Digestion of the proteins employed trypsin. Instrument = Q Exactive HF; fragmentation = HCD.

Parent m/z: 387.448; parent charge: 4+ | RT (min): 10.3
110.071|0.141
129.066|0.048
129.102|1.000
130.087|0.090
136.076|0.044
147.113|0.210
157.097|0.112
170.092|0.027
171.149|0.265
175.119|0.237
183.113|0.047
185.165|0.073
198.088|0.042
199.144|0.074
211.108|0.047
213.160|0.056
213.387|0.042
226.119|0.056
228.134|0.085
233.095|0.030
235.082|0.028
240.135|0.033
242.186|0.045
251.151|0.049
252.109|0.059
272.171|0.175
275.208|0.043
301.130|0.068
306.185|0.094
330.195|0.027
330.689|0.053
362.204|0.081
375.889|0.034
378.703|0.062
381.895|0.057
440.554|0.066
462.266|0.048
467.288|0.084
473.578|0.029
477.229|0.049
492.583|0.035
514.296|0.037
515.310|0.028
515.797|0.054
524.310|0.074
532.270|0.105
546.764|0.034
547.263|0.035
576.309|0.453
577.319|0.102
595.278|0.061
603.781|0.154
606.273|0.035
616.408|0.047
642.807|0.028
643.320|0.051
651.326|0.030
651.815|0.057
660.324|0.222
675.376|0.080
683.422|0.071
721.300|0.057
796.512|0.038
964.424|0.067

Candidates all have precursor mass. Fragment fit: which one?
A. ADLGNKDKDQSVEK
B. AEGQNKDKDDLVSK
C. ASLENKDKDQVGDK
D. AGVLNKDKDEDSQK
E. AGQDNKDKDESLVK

It's D: AGVLNKDKDEDSQK.

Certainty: secure, 99%
Fragment annotation: 129.066: b2 | 129.102: y1-H2O | 130.087: y1-NH3 | 147.113: y1 | 228.134: b3 | 362.204: y3 | 440.554: y11 3+ | 473.578: y12 3+ | 477.229: y4 | 492.583: y13 3+ | 546.764: y9 2+ | 547.263: y9 2+ M+1 | 595.278: y10-NH3 2+ | 603.781: y10 2+ | 606.273: y5 | 651.326: y11-H2O 2+ | 651.815: y11-NH3 2+ | 660.324: y11 2+ | 721.300: y6 | 964.424: y8